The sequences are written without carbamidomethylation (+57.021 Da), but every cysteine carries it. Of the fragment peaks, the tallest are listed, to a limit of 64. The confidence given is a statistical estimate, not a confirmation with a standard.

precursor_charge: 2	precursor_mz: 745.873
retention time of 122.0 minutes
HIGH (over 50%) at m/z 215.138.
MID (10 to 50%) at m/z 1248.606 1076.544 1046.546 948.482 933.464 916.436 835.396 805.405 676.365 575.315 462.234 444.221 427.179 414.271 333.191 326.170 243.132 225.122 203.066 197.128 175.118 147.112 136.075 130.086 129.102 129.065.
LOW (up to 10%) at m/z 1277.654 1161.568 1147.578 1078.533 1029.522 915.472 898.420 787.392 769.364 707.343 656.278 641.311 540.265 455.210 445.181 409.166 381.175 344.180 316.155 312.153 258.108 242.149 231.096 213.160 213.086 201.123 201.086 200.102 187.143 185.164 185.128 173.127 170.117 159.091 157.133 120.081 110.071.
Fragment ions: 147.112 y1 +K | 333.191 y2 +W | 462.234 y3 +E | 575.315 y4 +I | 676.365 y5 +T | 805.405 y6 +E | 933.464 y7 +Q | 1046.546 y8 +L | 1161.568 y9 +D | 1248.606 y10 +S | 243.132 b2 +EI | 129.102 y1-18 | 130.086 y1-17 | 444.221 y3-18 | 787.392 y6-18 | 225.122 b2-18 | 312.153 b3-18 | 427.179 b4-18 | 540.265 b5-18 | 898.420 b8-18 | 215.138 a2 | 173.127 int(IS-28) | 201.123 int(IS) | 203.066 int(SD) | 242.149 int(LQ) | 258.108 int(QE) | 159.091 immonium W
Leading candidate: EISDLQETIEWK (99%)
Modified residues: none
Chemical formula: C66H103N15O24
Monoisotopic mass: 1489.7300 Da
Measured neutral mass: 1489.731 Da
Apparently also in the isolation window: ETLAQLQQEFQR, 2+, precursor 745.88. Ions: 175.118 y1 | 231.096 b2 | 344.180 b3 | 707.343 y5 | 948.482 y7 | 1076.544 y8 | 1147.578 y9

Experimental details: Species listed for the study: Macaca mulatta and Rattus norvegicus. Experimental condition: material: dorsolateral prefrontal cortex; time: 28.6 years of age; age group: aged; extract: heat-stable fraction, total lysate (unenriched). Proteolysis was carried out with trypsin. MS/MS acquired on Q Exactive.